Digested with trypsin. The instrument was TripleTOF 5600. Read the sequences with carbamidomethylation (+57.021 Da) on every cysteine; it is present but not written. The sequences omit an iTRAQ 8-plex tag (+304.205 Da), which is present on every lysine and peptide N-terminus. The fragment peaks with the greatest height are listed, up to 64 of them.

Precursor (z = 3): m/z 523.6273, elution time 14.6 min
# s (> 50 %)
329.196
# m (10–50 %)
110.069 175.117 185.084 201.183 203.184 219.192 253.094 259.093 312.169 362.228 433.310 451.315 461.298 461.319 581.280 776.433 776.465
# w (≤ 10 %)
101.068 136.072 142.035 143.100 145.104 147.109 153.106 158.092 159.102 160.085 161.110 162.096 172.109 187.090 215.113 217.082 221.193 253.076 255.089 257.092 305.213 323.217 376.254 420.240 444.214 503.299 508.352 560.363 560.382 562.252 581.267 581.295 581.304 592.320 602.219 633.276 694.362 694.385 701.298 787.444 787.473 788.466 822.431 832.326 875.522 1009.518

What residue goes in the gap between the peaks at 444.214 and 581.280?
A gap of 137.066 fits histidine (H), residue mass 137.059.

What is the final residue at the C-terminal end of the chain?
Arginine, symbol R.

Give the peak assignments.
175.117 y1, 329.196 y3, 444.214 y4, 581.280 y5, 694.362 y6, 1009.518 y9, 362.228 b1, 461.298 b2, 560.363 b3, 776.433 b5, 875.522 b6, 158.092 y1-NH3, 215.113 y2-NH3, 312.169 y3-NH3, 433.310 a2, 217.082 TD internal, 110.069 immonium H

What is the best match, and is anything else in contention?
GVVTDVIHDPGR
Certainty: 0.99
Alternative assignments: none found

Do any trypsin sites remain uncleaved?
Zero missed sites.